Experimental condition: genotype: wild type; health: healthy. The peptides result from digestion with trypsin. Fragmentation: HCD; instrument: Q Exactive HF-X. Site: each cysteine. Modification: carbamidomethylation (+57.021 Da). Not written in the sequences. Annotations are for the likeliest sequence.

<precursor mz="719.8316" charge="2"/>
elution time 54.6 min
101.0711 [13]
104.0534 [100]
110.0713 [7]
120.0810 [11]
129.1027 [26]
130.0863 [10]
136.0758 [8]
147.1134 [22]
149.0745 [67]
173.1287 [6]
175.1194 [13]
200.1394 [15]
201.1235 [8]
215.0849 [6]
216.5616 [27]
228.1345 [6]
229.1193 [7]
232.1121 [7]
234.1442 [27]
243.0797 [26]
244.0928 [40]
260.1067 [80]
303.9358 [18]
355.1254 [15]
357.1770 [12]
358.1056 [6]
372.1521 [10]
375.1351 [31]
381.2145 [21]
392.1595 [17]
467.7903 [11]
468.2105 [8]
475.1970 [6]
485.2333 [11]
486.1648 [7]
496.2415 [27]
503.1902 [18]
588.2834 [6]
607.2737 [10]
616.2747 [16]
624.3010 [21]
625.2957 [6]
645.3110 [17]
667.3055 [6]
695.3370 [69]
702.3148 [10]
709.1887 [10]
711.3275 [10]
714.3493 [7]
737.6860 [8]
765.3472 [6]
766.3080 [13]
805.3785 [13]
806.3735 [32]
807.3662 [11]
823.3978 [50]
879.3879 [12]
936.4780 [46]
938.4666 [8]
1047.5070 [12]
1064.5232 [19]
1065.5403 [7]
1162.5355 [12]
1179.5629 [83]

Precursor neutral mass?
Using (m/z − 1.00728) × 2, the mass is 1437.649 Da.

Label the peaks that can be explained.
147.1134 is y1 +K, 234.1442 is y2 +S, 381.2145 is y3 +F, 496.2415 is y4 +D, 624.3010 is y5 +Q, 695.3370 is y6 +A, 823.3978 is y7 +Q, 936.4780 is y8 +L, 1064.5232 is y9 +Q, 1179.5629 is y10 +D, 260.1067 is b2 +MQ, 375.1351 is b3 +D, 503.1902 is b4 +Q, 616.2747 is b5 +L, 129.1027 is y1-H2O, 130.0863 is y1-NH3, 607.2737 is y5-NH3, 805.3785 is y7-H2O, 806.3735 is y7-NH3, 1047.5070 is y9-NH3, 1162.5355 is y10-NH3, 645.3110 is y11-H2O++, 243.0797 is b2-NH3, 358.1056 is b3-NH3, 486.1648 is b4-NH3, 232.1121 is a2, 475.1970 is a4, 588.2834 is a5, 711.3275 is p-NH3++, 244.0928 is internal-QD, 357.1770 is internal-DQL, 372.1521 is internal-QDQ, 485.2333 is internal-QDQL, 101.0711 is imm Q, 104.0534 is imm M, 120.0810 is imm F

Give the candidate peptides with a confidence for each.
MQDQLQAQDFSK 0.90

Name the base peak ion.
You are looking at imm M at m/z 104.0534, which corresponds to the immonium ion of methionine.

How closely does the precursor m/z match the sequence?
The calculated value is m/z 719.8352, and the resulting error is -5.0 ppm.

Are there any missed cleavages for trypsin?
No, none.

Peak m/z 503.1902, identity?
The peak at m/z 503.1902 comes from b4, that is, the first 4 residues (MQDQ), charge 1+.